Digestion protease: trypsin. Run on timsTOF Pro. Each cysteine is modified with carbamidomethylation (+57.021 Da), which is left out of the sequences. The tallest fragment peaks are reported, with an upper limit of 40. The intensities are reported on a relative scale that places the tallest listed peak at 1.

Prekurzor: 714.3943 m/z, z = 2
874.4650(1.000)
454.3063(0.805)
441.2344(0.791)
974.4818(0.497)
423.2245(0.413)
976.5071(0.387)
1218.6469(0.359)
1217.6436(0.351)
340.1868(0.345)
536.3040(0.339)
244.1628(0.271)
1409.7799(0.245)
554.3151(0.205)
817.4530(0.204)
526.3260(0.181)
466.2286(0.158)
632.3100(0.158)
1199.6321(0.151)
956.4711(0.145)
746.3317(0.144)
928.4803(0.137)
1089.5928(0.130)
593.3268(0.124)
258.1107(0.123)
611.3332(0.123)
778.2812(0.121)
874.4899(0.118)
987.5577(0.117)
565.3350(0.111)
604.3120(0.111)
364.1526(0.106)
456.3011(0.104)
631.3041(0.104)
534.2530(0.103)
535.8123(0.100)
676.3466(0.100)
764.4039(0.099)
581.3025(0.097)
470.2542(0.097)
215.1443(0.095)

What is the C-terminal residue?
K, lysine.

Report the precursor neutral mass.
Result 1426.774 Da; calc: (m/z − 1.00728) × 2.

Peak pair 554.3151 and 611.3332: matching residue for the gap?
Gap of 57.0181 observed, consistent with residue mass 57.0215 for glycine (G).

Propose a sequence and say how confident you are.
PIETIGTFDPIPK
Conf.: 0.99
Could also be: none in contention

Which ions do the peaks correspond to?
* 244.16 = y2
* 340.19 = b3
* 364.15 = internal TFD
* 423.22 = b4-H2O
* 441.23 = b4
* 454.31 = y4
* 526.33 = a5
* 536.30 = b5-H2O
* 554.32 = b5
* 593.33 = b6-H2O
* 611.33 = b6
* 817.45 = y7
* 874.47 = y8
* 956.47 = b9-H2O
* 974.48 = b9
* 987.56 = y9
* 1199.63 = y11-H2O
* 1217.64 = y11
* 1218.65 = y11 M+1